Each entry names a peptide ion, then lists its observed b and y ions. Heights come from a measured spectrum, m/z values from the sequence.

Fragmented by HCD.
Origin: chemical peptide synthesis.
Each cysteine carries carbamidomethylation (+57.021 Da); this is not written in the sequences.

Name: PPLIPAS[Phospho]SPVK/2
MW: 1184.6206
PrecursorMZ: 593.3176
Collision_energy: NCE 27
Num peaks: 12
147.113 36 y1
195.113 6 b2
246.181 3 y2
308.197 32 b3
343.234 17 y3
383.181 4 y7++
421.281 100 b4
430.266 15 y4
765.354 56 y7
878.438 9 y8
1039.522 6 b10
1088.575 8 y10

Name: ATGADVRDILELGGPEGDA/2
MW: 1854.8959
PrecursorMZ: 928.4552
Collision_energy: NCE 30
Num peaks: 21
173.092 7 b2
230.114 3 b3
416.178 4 b5
488.199 87 y5
545.220 45 y6
571.296 5 b11++
602.242 46 y7
671.347 7 b7
684.859 4 b14++
715.326 31 y8
786.374 15 b8
844.368 4 y9
899.458 25 b9
1012.542 45 b10
1141.585 100 b11
1254.669 90 b12
1311.690 52 b13
1341.664 9 y13
1368.712 69 b14
1440.733 5 y14
1555.760 4 y15

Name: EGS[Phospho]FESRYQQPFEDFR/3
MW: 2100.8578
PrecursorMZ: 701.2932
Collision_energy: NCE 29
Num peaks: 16
175.119 3 y1
187.071 2 b2
322.187 37 y2
354.070 1 b3
405.693 27 y6++
437.214 4 y3
469.722 4 y7++
566.257 11 y4
693.333 5 y10++
713.325 13 y5
736.849 23 y11++
801.371 26 y12++
810.378 100 y6
874.905 11 y13++
938.437 15 y7
958.404 1 y14++

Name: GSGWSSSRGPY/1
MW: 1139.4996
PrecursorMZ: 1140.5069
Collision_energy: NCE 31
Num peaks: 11
279.134 38 y2
336.155 27 y3
475.194 17 b5
492.257 9 y4
562.226 14 b6
579.289 12 y5
666.321 7 y6
805.359 100 b8
862.380 25 b9
959.433 14 b10
996.453 5 y9

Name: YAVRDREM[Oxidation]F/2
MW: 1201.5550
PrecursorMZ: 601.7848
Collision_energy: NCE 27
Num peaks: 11
166.086 11 y1
235.108 47 b2
313.122 11 y2
381.206 11 b6++
445.728 58 b7++
490.277 16 b4
519.245 58 b8++
520.253 16 y8++
598.265 68 y4
605.304 100 b5
713.292 21 y5